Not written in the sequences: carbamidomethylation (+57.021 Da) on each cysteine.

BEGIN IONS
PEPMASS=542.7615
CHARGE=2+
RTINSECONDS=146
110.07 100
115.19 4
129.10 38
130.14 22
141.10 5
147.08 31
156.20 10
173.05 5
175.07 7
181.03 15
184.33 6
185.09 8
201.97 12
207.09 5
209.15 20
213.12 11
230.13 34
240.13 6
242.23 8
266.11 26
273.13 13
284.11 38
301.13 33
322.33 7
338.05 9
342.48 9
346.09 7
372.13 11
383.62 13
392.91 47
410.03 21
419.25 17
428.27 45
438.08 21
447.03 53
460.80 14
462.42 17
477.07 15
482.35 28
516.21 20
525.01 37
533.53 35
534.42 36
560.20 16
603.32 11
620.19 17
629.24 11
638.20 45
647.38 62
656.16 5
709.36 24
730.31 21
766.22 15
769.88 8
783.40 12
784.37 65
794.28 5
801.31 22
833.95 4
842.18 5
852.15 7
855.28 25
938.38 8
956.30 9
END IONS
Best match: NDAHSLYHK
Confidence: confident, 99%
Also possible: n/a
PTMs: none
Molecular formula: C47H69N15O15
Calculated mass: 1083.5098 Da
Error: -1.2 ppm
Share of listed intensity explained: 65%
Residues the ladder does not order: N1-D2
Annotated peaks:
- y1, 147.08
- y2, 284.11
- y3, 447.03
- y4, 560.20
- y5, 647.38
- y6, 784.37
- y6 2+, 392.91
- y7, 855.28
- y7 2+, 428.27
- b2, 230.13
- b3, 301.13
- b4, 438.08
- b5, 525.01
- b6, 638.20
- b7, 801.31
- b8, 938.38
- y1-H2O, 129.10
- y2-H2O, 266.11
- y5-H2O, 629.24
- b2-NH3, 213.12
- b6-H2O, 620.19
- b7-H2O, 783.40
- a2, 201.97
- a3, 273.13
- precursor-H2O 2+, 533.53
- Imm-H, 110.07

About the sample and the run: Cleavage enzyme: trypsin. Measurements were performed with Orbitrap Fusion Lumos as the instrument. MS2 resolution: low (0.5 m/z tolerance).